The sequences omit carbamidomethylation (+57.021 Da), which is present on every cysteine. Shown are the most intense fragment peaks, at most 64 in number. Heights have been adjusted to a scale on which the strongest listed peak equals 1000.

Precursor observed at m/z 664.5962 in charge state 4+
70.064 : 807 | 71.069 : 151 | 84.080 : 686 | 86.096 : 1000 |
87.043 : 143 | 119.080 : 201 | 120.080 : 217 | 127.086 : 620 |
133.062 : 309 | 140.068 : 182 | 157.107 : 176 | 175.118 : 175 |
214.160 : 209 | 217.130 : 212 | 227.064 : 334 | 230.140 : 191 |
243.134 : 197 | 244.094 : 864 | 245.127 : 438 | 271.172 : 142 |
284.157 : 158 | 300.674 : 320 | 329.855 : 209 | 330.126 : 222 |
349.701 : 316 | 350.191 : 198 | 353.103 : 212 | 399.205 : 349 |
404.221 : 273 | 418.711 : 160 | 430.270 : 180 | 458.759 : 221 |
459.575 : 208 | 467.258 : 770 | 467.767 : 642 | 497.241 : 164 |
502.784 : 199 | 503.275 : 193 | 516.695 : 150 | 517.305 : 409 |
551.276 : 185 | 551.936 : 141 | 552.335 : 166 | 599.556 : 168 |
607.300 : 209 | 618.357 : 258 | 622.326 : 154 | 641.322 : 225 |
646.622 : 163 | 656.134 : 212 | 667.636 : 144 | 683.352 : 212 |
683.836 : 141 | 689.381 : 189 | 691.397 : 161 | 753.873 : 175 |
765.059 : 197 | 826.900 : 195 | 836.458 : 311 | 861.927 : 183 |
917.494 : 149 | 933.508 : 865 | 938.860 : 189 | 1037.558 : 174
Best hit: DQLASVHINMK(+43.01)IEEAPFATLTQR, 0.25
Identified fragments: imm(P) at 70.064, imm(L/I) at 86.096, imm(F) at 120.080, y1-18 at 157.107, y1 at 175.118, internal-PF-28 at 217.130, b2-17 at 227.064, internal-IE at 243.134, b2 at 244.094, internal-PF at 245.127, y5-18^2 at 300.674, internal-EEA at 330.126, y3 at 404.221, y8^2 at 467.258, b5-18 at 497.241, y9^2 at 502.784, y4 at 517.305, b14^3 at 551.276, b16^3 at 607.300, y5 at 618.357, y6 at 689.381, y7 at 836.458, b15^2 at 861.927, y8 at 933.508

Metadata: Sample from Haloferax mediterranei ATCC 33500. Recorded for this sample: strain: R-4 (ATCC 33500); material: membrane fraction (detergent micelles); genotype: wild type; treatment: anaerobic with 50 mM nitrate (denitrifying); time: 6 days anaerobic incubation; medium: 20% salt water with 0.5% yeast extract; extract: Triton X-100 solubilised membrane proteins; method: reversed-phase peptide LC, positive ESI QTOF, Auto MS/MS. Cleaved with trypsin. Method used for fragmentation: CID.